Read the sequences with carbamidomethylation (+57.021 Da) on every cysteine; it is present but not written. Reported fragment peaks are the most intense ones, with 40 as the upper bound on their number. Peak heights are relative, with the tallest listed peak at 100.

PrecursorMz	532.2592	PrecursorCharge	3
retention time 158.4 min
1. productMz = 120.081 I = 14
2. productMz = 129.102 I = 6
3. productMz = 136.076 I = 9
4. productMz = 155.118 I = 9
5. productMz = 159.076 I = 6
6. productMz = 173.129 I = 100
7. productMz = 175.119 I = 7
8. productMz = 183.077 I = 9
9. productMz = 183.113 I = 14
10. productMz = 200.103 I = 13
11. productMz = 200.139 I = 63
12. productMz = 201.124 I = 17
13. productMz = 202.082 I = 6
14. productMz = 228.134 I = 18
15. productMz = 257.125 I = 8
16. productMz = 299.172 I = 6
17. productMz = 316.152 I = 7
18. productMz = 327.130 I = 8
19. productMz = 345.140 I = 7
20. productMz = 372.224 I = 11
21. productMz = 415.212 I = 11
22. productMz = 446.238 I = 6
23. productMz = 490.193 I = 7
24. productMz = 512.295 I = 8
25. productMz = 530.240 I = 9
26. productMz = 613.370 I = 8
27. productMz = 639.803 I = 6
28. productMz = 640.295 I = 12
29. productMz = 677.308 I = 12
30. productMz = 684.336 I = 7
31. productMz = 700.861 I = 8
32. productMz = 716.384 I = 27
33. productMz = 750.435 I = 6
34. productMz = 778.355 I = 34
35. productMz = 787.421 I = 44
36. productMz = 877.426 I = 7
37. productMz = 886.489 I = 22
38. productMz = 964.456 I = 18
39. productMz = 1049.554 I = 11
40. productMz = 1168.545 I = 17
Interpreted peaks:
415.212,y3 +HMK
530.240,y4 +D
677.308,y5 +F
778.355,y6 +T
877.426,y7 +V
964.456,y8 +S
1168.545,y10 +GF
228.134,b2 +NL
299.172,b3 +A
129.102,y1-H2O
639.803,y11-H2O(2+)
640.295,y11-NH3(2+)
200.139,a2
257.125,AQG internal
120.081,imm(F)
Assignment: NLAQGFSVTFDHMK
Confidence: 90%
Calculated mass: 1593.7610 Da | Precursor mass error: -3.3 ppm | Backbone bonds with an ion: 9 of 13 | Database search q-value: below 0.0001 | Order not fixed by the main ion series: N1-L2, G5-F6, H12-K14

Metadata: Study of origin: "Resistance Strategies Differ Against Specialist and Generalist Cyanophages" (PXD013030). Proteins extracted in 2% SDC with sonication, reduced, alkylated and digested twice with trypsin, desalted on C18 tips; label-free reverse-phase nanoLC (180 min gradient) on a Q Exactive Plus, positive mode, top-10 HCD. Sample details: organism: Synechococcus; treatment: cyanophage infection. Proteins were proteolysed with trypsin. Precursors were fragmented using HCD.